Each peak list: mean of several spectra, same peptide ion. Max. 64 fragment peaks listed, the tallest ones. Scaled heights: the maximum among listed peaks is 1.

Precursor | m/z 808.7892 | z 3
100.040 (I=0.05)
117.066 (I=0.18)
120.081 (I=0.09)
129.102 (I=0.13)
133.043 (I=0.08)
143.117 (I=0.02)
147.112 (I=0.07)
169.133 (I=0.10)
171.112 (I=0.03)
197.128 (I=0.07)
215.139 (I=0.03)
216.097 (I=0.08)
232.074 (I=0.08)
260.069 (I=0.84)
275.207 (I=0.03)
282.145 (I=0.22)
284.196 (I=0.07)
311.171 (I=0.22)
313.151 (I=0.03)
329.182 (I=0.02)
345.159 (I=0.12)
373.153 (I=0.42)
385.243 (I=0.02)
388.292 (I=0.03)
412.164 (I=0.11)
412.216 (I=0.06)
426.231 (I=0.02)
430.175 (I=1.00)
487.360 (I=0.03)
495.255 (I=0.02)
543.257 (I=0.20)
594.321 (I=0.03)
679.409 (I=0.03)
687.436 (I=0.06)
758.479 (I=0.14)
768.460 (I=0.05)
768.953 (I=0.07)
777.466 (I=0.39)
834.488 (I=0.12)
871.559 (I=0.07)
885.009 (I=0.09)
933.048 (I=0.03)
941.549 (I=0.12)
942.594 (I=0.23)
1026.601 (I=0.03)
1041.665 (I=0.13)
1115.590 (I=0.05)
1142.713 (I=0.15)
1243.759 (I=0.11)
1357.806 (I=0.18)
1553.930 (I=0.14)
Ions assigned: {"430.175": "b4", "260.069": "b2", "373.153": "b3", "777.466": "y15^2", "942.594": "y9", "311.171": "internal-NPV", "543.257": "b5", "1357.806": "y13", "1142.713": "y11", "1553.930": "y15", "758.479": "y7", "129.102": "y1-18", "1041.665": "y10", "941.549": "y18^2", "345.159": "a3", "834.488": "y16^2", "1243.759": "y12", "412.164": "b4-18", "169.133": "internal-PV-28", "885.009": "y17^2", "232.074": "a2", "216.097": "internal-TN", "133.043": "imm C(cam)", "871.559": "y8", "768.953": "y15-17^2", "284.196": "internal-IGI", "197.128": "internal-PV", "147.112": "y1", "687.436": "y6", "412.216": "internal-TNPV", "100.040": "b1", "768.460": "y15-18^2", "215.139": "internal-IT", "679.409": "y13^2", "487.360": "y4", "1026.601": "y20^2", "275.207": "y2", "313.151": "internal-TNP", "933.048": "y18-17^2", "388.292": "y3", "171.112": "internal-IG", "385.243": "internal-GIIT", "329.182": "internal-ITN", "426.231": "internal-ITNP", "143.117": "internal-IG-28"}
Best match: [Formyl]-AC[Carbamidomethyl]IGIITNPVNTTVAIAAEVLKK, confident, 99%
Cleavages seen: 20 of 22

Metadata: The sample was obtained from Escherichia coli. Peptide fragmentation: HCD.